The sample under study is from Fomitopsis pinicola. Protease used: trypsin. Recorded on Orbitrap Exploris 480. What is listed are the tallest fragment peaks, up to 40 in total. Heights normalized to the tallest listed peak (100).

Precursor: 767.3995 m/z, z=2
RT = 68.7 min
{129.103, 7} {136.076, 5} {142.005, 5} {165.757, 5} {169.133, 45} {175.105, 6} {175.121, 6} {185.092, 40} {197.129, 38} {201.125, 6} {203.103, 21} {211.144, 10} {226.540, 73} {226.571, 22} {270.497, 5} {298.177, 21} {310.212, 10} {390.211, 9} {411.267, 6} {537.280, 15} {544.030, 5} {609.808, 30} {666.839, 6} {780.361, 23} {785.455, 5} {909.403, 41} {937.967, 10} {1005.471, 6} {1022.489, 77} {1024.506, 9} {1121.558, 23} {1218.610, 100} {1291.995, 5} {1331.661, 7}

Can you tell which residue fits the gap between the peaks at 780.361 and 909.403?
The peaks are 129.042 apart, matching glutamate (E) with residue mass 129.043.

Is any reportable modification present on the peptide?
Negative.

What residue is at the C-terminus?
The residue is arginine (R).

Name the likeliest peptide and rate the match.
TTLPVLENEFSQR
P(correct): 0.99

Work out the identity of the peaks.
ion	m/z
int(PV-CO)	169.133
a2	175.105
y1	175.121
b2-H2O	185.092
int(PV)	197.129
b2	203.103
int(LP)	211.144
b3-H2O	298.177
int(LPV)	310.212
y3	390.211
y4	537.280
y10^2	609.808
y6	780.361
y7	909.403
y8-NH3	1005.471
y8	1022.489
y9	1121.558
y10	1218.610